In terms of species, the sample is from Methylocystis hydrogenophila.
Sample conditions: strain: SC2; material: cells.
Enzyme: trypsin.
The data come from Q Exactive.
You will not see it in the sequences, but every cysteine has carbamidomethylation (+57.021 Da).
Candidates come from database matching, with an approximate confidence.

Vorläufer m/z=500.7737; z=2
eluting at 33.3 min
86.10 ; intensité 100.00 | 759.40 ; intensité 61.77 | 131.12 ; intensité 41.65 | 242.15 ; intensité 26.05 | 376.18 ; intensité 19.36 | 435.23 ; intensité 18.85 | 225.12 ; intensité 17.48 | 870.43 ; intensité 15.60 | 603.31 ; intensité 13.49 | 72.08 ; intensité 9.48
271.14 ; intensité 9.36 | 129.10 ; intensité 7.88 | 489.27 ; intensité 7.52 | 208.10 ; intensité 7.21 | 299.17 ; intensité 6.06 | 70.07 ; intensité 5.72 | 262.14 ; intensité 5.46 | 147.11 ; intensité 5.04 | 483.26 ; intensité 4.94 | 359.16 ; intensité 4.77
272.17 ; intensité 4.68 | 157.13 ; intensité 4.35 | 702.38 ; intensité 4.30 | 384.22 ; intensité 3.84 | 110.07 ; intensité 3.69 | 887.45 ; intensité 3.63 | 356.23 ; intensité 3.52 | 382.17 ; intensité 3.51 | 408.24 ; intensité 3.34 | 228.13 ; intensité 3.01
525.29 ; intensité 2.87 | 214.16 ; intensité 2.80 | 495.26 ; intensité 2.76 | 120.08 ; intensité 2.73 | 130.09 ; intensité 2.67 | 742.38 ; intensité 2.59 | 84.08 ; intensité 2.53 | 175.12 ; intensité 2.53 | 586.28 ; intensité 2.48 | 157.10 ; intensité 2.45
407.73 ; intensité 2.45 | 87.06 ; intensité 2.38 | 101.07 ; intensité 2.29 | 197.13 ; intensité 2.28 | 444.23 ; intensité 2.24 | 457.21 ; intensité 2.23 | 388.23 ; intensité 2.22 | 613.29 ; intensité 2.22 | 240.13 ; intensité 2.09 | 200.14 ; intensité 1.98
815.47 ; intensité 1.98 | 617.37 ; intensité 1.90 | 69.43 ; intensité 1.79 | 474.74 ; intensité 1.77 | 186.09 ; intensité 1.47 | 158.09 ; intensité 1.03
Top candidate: LQGVNINDK - 99%
Elemental formula: C42H73N13O15; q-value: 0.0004; Residues the ladder does not order: none
Fragment annotation: 86.10 immonium L/I, 759.40 y7, 242.15 b2, 376.18 y3, 435.23 y8-H2O++, 225.12 b2-NH3, 870.43 y8-NH3, 603.31 y5, 72.08 immonium V, 271.14 int. GVN, 129.10 y1-H2O, 489.27 y4, 299.17 b3, 262.14 y2, 147.11 y1, 359.16 y3-NH3, 702.38 y6, 384.22 int. GVNI, 887.45 y8, 228.13 int. NI, 214.16 a2, 495.26 b5-NH3, 130.09 y1-NH3, 742.38 y7-NH3, 84.08 immonium K-NH3, 586.28 y5-NH3, 157.10 int. GV, 87.06 immonium N, 101.07 immonium Q, 444.23 y8++, 457.21 int. NIND, 200.14 int. NI-CO, 186.09 int. QG, 158.09 int. QG-CO